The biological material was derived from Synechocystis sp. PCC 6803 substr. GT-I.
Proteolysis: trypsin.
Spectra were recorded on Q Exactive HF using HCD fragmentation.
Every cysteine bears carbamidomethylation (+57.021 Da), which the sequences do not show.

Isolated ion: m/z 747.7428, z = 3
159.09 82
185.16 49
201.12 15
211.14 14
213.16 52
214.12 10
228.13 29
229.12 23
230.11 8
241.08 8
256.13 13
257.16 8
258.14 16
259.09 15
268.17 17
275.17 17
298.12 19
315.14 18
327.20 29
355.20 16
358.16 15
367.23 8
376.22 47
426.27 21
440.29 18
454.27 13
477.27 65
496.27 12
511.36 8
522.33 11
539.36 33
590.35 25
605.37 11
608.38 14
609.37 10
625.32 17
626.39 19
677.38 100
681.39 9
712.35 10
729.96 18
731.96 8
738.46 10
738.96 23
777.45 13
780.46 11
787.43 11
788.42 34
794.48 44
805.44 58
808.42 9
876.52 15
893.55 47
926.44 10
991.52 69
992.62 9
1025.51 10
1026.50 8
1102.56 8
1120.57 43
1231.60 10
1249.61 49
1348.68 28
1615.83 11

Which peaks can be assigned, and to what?
275.17,y2
376.22,y3
477.27,y4
590.35,y5
677.38,y6
805.44,y7
991.52,y8
1120.57,y9
1249.61,y10
1348.68,y11
1615.83,y14
808.42,y14++
213.16,b2
440.29,b4
539.36,b5
626.39,b6
794.48,b8
893.55,b9
992.62,b10
257.16,y2-H2O
258.14,y2-NH3
787.43,y7-H2O
788.42,y7-NH3
1102.56,y9-H2O
1231.60,y10-H2O
522.33,b5-NH3
608.38,b6-H2O
609.37,b6-NH3
777.45,b8-NH3
876.52,b9-NH3
185.16,a2
511.36,a5
201.12,int. SL
214.12,int. NV
228.13,int. LN
229.12,int. VE
230.11,int. TQ
241.08,int. EE-H2O
256.13,int. SPA
259.09,int. EE
268.17,int. PAV
315.14,int. WQ
327.20,int. VLN
355.20,int. VSPA
358.16,int. VEE
367.23,int. PAVV
426.27,int. VLNV
496.27,int. PAVVE
625.32,int. PAVVEE
159.09,immonium W

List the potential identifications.
IVLNVSPAVVEEWQSLTTQK [near certain, 99%]

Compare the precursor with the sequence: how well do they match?
Theoretical m/z = 747.7424, thus error = +0.6 ppm.

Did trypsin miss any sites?
Zero missed sites.

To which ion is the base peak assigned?
The identity of the m/z 677.38 peak is y6: the last 6 residues (SLTTQK), charge 1+.

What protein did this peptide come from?
Sll5033 protein (sll5033, Q6ZEU7), residues 160 to 179.